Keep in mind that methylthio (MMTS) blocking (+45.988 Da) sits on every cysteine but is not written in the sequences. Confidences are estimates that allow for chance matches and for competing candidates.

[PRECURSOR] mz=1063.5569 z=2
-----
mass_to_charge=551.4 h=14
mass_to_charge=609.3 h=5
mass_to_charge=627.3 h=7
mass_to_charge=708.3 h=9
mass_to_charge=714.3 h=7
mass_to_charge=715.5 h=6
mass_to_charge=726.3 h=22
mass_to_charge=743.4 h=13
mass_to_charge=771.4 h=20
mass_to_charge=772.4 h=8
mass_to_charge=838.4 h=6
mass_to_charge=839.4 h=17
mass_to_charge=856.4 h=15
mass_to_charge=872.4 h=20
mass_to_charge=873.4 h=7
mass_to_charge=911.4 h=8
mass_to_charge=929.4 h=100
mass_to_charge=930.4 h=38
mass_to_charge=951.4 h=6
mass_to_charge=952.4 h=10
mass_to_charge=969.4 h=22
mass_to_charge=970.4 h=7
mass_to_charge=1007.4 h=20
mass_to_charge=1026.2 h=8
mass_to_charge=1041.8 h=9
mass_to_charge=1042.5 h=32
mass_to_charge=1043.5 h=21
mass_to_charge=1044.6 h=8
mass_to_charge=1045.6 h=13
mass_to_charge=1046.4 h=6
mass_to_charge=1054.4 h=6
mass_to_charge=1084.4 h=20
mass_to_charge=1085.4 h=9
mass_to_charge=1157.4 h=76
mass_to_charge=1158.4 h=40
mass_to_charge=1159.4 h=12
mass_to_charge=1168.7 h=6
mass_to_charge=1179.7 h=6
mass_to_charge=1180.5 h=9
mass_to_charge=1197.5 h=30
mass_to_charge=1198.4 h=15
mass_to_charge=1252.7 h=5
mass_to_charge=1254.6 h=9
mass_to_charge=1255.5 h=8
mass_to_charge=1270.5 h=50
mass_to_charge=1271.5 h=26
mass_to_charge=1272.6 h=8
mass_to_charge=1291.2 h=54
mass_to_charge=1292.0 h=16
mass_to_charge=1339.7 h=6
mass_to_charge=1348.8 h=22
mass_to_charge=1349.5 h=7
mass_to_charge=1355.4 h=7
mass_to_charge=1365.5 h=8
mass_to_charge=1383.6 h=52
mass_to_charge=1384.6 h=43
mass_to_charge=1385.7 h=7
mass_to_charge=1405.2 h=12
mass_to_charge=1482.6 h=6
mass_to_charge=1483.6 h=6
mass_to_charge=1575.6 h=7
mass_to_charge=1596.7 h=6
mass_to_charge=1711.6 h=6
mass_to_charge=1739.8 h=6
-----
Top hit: ISDVDNVLLDIGTGYYIQK
Assignment confidence: confident
Mods: none | Molecular formula: C96H152N22O32 | Monoisotopic mass: 2125.0943 Da | Share of listed intensity explained: 79% | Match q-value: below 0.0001 | Source protein: Prefoldin subunit 5 (BEMITA_LOCUS8313, A0A9P0ADN1) | Position in protein: 90-108 | Protein's organism: Bemisia tabaci
Fragment assignments:
y4	551.4
b6-NH3	627.3
y5	714.3
b7-NH3	726.3
b7	743.4
y6	771.4
y6 M+1	772.4
b8-H2O	838.4
b8-NH3	839.4
b8	856.4
y7	872.4
y7 M+1	873.4
y8-H2O	911.4
y8	929.4
y8 M+1	930.4
b9-H2O	951.4
b9-NH3	952.4
b9	969.4
b9 M+1	970.4
y18²⁺	1007.4
y9	1042.5
y9 M+1	1043.5
precursor-H2O²⁺	1054.4
b10	1084.4
b10 M+1	1085.4
y10	1157.4
y10 M+1	1158.4
b11-H2O	1179.7
b11-NH3	1180.5
b11	1197.5
b11 M+1	1198.4
y11-H2O	1252.7
b12	1254.6
b12 M+1	1255.5
y11	1270.5
y11 M+1	1271.5
y12-H2O	1365.5
y12	1383.6
y12 M+1	1384.6
y13	1482.6
y13 M+1	1483.6
b15	1575.6
y14	1596.7
y15	1711.6

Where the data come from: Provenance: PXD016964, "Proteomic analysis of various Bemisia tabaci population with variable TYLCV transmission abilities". The sample was taken from Bemisia tabaci. Sample conditions: material: whole adult insects; medium: cotton seedlings. Proteins were subjected to digestion with trypsin. Acquisition instrument: LTQ Orbitrap Velos. The fragment scans are low resolution (about ±0.5 m/z).